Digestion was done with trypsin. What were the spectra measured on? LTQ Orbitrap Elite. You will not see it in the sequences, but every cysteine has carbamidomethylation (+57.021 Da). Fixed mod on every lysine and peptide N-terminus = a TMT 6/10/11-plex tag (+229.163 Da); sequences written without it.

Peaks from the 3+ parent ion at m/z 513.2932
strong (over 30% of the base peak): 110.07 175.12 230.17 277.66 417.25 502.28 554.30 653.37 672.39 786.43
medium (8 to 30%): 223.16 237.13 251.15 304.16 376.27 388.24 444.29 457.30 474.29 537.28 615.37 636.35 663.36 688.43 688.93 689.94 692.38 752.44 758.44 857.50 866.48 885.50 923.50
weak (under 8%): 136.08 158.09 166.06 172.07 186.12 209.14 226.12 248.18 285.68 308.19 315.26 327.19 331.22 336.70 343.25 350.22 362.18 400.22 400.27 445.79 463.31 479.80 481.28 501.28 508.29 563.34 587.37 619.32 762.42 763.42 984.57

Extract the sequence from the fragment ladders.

The neutral mass is 1536.858 Da for the 3+ precursor at m/z 513.2932.

Starting from water plus a proton (19.018), the y series reads from the C-terminus:
y1 175.12: +156.10 = R
y2 304.16: +129.04 = E
y3 417.25: +113.09 = L/I
y4 554.30: +137.05 = H
y5 653.37: +99.07 = V
y6 752.44: +99.07 = V
y7 866.48: +114.04 = N
y8 923.50: +57.02 = G
Going from the last y ion to the whole peptide (MH+): 614.37 = a stretch that the mass alone does not identify

b ions, from the N-terminus, starting at a proton (1.007):
b1 331.22: +330.21 = T with the terminal +229.16
b2 388.24: +57.02 = G
b3 502.28: +114.04 = N
b4 615.37: +113.09 = L/I
b5 672.39: +57.02 = G
b6 786.43: +114.04 = N
b7 885.50: +99.07 = V
b8 984.57: +99.07 = V

The spectrum is assigned to TGNLGNVVHIER, calculated mass 1536.858 Da. The steps do not tell L from I, so the letters chosen there are not shown by the ladders.

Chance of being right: 99%
Fragment matches: 110.07 (immonium H) | 158.09 (y1-NH3) | 172.07 (int(GN)) | 175.12 (y1) | 209.14 (int(VH-CO)) | 223.16 (int(HI-CO)) | 230.17 (cleaved tag) | 237.13 (int(VH)) | 251.15 (int(HI)) | 277.66 (y4++) | 304.16 (y2) | 327.19 (y5++) | 331.22 (b1) | 350.22 (int(VHI)) | 388.24 (b2) | 400.22 (y3-NH3) | 417.25 (y3) | 474.29 (a3) | 502.28 (b3) | 537.28 (y4-NH3) | 554.30 (y4) | 587.37 (a4) | 615.37 (b4) | 636.35 (y5-NH3) | 653.37 (y5) | 672.39 (b5) | 752.44 (y6) | 758.44 (a6) | 786.43 (b6) | 857.50 (a7) | 866.48 (y7) | 885.50 (b7) | 923.50 (y8) | 984.57 (b8)